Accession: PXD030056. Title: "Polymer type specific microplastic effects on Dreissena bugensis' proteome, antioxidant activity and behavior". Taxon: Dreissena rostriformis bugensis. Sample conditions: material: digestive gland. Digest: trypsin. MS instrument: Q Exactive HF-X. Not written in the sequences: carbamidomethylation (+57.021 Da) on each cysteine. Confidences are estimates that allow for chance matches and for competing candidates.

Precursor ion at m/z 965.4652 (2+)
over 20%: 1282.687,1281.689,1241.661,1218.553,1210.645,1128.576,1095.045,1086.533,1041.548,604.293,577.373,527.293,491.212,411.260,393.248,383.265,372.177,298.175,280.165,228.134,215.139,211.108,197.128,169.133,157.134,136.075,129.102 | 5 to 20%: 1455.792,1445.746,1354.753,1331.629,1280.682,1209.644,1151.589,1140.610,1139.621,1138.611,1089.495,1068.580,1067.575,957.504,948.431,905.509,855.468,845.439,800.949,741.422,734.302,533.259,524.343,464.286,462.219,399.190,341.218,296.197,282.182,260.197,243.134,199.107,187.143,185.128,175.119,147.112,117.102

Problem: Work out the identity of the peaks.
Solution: 147.112 is y1 +K | 462.219 is y4 +EDA | 533.259 is y5 +A | 604.293 is y6 +A | 845.439 is y8 +LQ | 1089.495 is y10 +DE | 1218.553 is y11 +E | 1331.629 is y12 +L | 228.134 is b2 +VQ | 341.218 is b3 +I | 129.102 is y1-H2O | 211.108 is b2-NH3

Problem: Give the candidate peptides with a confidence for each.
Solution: VQIEELEDELQAAEDAK
P(correct): 99%
Next best: -

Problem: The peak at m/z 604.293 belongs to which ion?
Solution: m/z 604.293 is labelled y6, which refers to the last 6 residues (AAEDAK), charge 1+.

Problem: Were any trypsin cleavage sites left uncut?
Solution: No missed cleavages.